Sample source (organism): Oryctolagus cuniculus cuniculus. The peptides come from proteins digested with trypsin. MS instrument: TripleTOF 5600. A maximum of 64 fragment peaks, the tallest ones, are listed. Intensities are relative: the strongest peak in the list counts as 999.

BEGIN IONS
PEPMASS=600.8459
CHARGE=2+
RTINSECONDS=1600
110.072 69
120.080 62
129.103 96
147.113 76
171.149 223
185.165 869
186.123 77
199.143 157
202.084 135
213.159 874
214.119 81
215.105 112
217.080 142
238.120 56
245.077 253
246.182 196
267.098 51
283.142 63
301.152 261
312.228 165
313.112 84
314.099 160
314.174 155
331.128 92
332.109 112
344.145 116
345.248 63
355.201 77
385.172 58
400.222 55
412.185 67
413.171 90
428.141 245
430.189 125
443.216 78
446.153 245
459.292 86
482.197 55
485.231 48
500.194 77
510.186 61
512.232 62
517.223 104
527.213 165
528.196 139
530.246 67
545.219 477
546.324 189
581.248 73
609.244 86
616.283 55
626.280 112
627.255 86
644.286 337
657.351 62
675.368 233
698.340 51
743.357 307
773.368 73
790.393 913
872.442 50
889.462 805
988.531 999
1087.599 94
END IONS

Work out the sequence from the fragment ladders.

The neutral mass calculated from the precursor m/z 600.8459 and charge 2+ is 1199.677 Da.

From the C-terminus, the y series, with water plus one proton (19.018) as its origin:
y1 147.113: +128.095 = K
y2 246.182: +99.069 = V
y3 345.248: +99.066 = V
y4 459.292: +114.044 = N
y5 546.324: +87.032 = S
y6 675.368: +129.044 = E
y7 790.393: +115.025 = D
y8 889.462: +99.069 = V
y9 988.531: +99.069 = V
y10 1087.599: +99.068 = V
What is left from the last y ion to MH+: 113.09 = L/I

Take a proton (1.007) as the start and read the b series from the N-terminus:
b2 213.159: +212.152 = a gap consistent with L/I + V
b3 312.228: +99.069 = V

LVVVDESNVVK matches; calculated mass 1199.676 Da. Caveat: nothing in these steps tells L from I.

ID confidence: 0.99
What each peak is: y9 (988.531) | y7 (790.393) | b2 (213.159) | a2 (185.165) | y8 (889.462) | internal SNV (301.152) | internal DE (245.077) | internal DESN (446.153) | y6 (675.368) | internal VV-CO (171.149) | y2 (246.182) | y5 (546.324) | b3 (312.228) | internal DES-H2O (314.099) | internal VV (199.143) | internal VVD (314.174) | internal ES (217.080) | internal SN (202.084) | internal ESNV (430.189) | internal VDE (344.145) | internal DES (332.109) | internal VD (215.105) | y1-H2O (129.103) | y10 (1087.599) | y4 (459.292) | internal NV (214.119) | internal VVDE (443.216) | internal NV-CO (186.123) | y1 (147.113) | y7-NH3 (773.368) | y3 (345.248) | internal SNV-H2O (283.142) | y6-H2O (657.351) | internal SNVV (400.222) | y8-NH3 (872.442)